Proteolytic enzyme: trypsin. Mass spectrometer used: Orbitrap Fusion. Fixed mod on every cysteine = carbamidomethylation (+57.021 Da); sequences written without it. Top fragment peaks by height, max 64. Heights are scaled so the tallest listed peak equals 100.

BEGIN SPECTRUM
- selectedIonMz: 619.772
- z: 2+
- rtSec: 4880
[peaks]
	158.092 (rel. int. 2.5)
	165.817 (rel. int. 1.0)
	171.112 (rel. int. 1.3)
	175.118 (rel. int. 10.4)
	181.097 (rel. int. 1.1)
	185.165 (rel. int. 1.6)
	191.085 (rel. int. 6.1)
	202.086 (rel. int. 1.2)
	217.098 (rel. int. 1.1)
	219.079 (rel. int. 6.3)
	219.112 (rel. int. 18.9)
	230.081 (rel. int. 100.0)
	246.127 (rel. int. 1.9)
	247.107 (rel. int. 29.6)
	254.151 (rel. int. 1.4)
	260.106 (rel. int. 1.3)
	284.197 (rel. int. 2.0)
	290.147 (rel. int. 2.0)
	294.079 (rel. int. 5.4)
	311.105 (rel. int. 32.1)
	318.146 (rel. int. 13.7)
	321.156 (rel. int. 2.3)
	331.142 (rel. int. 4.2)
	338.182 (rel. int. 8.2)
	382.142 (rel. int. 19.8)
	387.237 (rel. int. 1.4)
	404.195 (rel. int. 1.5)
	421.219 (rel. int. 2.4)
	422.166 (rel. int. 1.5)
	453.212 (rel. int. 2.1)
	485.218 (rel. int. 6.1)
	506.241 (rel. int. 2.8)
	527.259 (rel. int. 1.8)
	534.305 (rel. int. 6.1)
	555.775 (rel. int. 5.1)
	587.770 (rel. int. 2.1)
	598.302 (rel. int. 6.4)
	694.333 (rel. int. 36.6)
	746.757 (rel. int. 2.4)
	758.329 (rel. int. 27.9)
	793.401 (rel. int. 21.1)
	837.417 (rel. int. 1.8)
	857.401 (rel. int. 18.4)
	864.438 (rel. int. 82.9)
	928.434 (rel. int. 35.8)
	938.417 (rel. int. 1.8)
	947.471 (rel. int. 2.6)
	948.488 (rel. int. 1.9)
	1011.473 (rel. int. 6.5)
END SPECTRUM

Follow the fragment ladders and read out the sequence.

From precursor m/z 619.772 and charge 2+, the neutral mass comes to 1237.529 Da.

y series | from C-terminus | start H2O + H+ (19.018):
y1 175.118: +156.100 = R
y2 338.182: +163.064 = Y
y3 485.218: +147.036 = M(+15.99)
y4 598.302: +113.084 = L/I
y5 758.329: +160.027 = C(+57.02)
y6 857.401: +99.072 = V
y7 928.434: +71.033 = A
The whole peptide (MH+) lies 310.10 above the last y ion, matching a gap that fits M(+15.99) + Y (order open)

From the N-terminus, the b series, with one proton (1.007) as its origin:
b2 311.105: +310.098 = a gap that fits M(+15.99) + Y (order open)
b3 382.142: +71.037 = A

Putting the steps together: <310.098>AVCLM(ox)YR. This is not a full sequence. L stands for leucine or isoleucine, which have the same mass.

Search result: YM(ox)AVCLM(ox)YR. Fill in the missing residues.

310.098 Da is YM(ox), whose residues add up to 310.099.
Peptide mass: 1237.529 Da (calculated).

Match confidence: 0.99
Fragment annotation:
864.438  y7-CH4SO+
694.333  y5-CH4SO+
928.434  y7+
311.105  b2+
247.107  b2-CH4SO+
758.329  y5+
793.401  y6-CH4SO+
382.142  b3+
857.401  y6+
318.146  b3-CH4SO+
175.118  y1+
338.182  y2+
1011.473  y8-CH4SO+
598.302  y4+
485.218  y3+
534.305  y4-CH4SO+
331.142  int AVC
158.092  y1-NH3+
421.219  y3-CH4SO+
321.156  y2-NH3+
587.770  parent-CH4SO++